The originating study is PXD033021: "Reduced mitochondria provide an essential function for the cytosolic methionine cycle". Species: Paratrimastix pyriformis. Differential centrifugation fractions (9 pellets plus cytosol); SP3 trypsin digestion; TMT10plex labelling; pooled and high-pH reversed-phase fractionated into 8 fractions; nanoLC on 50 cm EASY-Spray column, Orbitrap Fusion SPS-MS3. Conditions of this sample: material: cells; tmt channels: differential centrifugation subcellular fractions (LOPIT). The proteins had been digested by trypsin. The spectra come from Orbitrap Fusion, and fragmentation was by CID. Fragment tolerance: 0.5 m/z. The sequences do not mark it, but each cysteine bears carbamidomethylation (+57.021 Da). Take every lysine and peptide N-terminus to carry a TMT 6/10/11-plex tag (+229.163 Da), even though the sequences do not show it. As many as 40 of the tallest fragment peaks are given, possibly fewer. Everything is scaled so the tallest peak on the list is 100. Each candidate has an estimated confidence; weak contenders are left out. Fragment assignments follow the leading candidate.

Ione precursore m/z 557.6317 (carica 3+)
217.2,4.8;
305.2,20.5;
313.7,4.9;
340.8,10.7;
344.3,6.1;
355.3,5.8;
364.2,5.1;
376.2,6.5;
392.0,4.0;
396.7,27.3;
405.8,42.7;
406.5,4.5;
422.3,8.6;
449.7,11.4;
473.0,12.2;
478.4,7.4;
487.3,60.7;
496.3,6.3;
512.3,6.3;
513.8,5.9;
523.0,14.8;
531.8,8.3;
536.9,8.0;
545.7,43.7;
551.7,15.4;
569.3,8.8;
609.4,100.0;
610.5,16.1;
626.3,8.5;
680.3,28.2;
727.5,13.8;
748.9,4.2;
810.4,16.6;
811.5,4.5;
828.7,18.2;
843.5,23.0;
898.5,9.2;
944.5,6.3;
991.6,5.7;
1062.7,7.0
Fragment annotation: 305.2: y5^2; 340.8: y6^2; 344.3: b1; 405.8: b6-H2O^2; 422.3: y7^2; 473.0: y8^2; 487.3: b7-H2O^2; 496.3: b7^2; 512.3: y4; 523.0: b8-H2O^2 or y9^2; 531.8: b8^2; 569.3: b3; 609.4: y5; 610.5: y5 M+1; 626.3: b4; 680.3: y6; 727.5: b5; 748.9: b12^2; 810.4: b6-H2O; 811.5: b6-H2O M+1; 828.7: b6; 843.5: y7; 944.5: y8; 991.6: b7; 1062.7: b8
Interpretation: NPQGTTYAPSHLR, probability 99%
Molecular formula: C70[13C]4H116N21[15N]O22
Precursor mass error: -0.4 ppm
Share of listed intensity explained: 74%
Cleavages seen: 9 of 12
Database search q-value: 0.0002
Source protein: Cation/H+ exchanger protein 1 (PAPYR_9702, A0ABQ8U7P9)
Taxon: Paratrimastix pyriformis
Precursor neutral mass: 1669.873 Da
Order not fixed by the main ion series: P2-Q3, S10-L12